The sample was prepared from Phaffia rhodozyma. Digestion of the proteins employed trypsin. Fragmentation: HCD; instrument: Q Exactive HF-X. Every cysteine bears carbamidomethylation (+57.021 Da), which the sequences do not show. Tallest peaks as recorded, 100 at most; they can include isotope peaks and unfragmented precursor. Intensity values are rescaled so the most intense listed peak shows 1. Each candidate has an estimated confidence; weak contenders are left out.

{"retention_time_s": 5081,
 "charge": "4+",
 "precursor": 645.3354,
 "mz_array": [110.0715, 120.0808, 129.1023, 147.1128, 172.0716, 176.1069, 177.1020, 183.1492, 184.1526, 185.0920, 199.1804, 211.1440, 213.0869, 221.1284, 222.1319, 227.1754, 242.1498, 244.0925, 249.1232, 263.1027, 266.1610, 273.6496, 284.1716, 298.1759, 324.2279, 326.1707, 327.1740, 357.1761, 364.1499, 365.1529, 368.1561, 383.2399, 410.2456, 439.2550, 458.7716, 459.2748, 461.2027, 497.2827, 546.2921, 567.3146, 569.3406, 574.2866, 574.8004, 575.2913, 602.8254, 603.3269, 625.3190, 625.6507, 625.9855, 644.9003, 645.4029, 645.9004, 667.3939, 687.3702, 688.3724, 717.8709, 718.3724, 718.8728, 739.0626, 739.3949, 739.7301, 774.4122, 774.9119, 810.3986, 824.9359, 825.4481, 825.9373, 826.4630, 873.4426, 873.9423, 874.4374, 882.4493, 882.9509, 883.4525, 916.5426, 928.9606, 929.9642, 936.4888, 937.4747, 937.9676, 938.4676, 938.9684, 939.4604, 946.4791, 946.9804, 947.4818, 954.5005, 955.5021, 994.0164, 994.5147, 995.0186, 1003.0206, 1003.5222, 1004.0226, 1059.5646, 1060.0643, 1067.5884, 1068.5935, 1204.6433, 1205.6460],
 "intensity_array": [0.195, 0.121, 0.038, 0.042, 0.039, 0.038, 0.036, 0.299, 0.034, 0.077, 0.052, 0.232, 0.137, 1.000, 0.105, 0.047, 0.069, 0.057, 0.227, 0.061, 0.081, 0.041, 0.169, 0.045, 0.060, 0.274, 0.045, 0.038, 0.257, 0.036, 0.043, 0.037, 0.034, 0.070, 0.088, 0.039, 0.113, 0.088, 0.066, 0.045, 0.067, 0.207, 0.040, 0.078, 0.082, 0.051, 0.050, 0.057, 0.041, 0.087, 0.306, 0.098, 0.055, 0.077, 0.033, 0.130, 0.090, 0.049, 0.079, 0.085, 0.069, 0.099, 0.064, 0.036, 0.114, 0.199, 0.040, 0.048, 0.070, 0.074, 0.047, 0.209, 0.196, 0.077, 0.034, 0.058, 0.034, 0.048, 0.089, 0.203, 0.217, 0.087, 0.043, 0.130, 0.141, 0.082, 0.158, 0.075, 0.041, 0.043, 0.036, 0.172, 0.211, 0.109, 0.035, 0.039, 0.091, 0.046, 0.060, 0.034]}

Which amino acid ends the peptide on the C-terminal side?
Lysine (K).

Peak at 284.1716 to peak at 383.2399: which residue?
Gap 99.0683: valine (V), residue mass 99.0684.

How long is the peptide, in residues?
23 residues in total.

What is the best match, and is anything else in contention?
TFDPIIQDTLTEHIEGTGINVHK
Estimated confidence: 99%

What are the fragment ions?
110.0715 imm(H); 120.0808 imm(F); 129.1023 y1-H2O; 147.1128 y1; 183.1492 PI-CO internal; 184.1526 PI-CO internal isotope; 185.0920 DP-CO internal; 199.1804 II-CO internal; 211.1440 PI internal; 213.0869 DP internal; 221.1284 a2; 222.1319 a2 isotope; 227.1754 II internal; 242.1498 IQ internal; 244.0925 QD internal; 249.1232 b2; 263.1027 FD internal; 266.1610 y2-H2O; 284.1716 y2; 324.2279 PII internal; 326.1707 DPI internal; 327.1740 DPI internal isotope; 357.1761 IQD internal; 364.1499 b3; 365.1529 b3 isotope; 368.1561 TEH internal; 383.2399 y3; 439.2550 DPII internal; 461.2027 b4; 497.2827 y4; 546.2921 a5; 567.3146 PIIQD internal; 574.2866 b5; 575.2913 b5 isotope; 602.8254 y11(2+); 603.3269 y11(2+) isotope; 667.3939 y6; 687.3702 b6; 688.3724 b6 isotope; 717.8709 y13(2+); 718.3724 y13(2+) isotope; 718.8728 y13(2+) 2nd isotope; 739.0626 y20(3+); 739.3949 y20(3+) isotope; 739.7301 y20(3+) 2nd isotope; 774.4122 y14(2+); 774.9119 y14(2+) isotope; 824.9359 y15(2+); 873.4426 y16-H2O(2+); 873.9423 y16-H2O(2+) isotope; 874.4374 y16-H2O(2+) 2nd isotope; 882.4493 y16(2+); 882.9509 y16(2+) isotope; 883.4525 y16(2+) 2nd isotope; 936.4888 y9-H2O; 937.4747 y9-NH3; 937.9676 y17-NH3(2+); 938.4676 y17-NH3(2+) isotope; 938.9684 y17-NH3(2+) 2nd isotope; 946.4791 y17(2+); 946.9804 y17(2+) isotope; 947.4818 y17(2+) 2nd isotope; 954.5005 y9; 955.5021 y9 isotope; 994.0164 y18-H2O(2+); 994.5147 y18-H2O(2+) isotope; 995.0186 y18-H2O(2+) 2nd isotope; 1003.0206 y18(2+); 1003.5222 y18(2+) isotope; 1004.0226 y18(2+) 2nd isotope; 1059.5646 y19(2+); 1060.0643 y19(2+) isotope; 1067.5884 y10; 1068.5935 y10 isotope; 1204.6433 y11; 1205.6460 y11 isotope

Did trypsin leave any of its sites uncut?
No.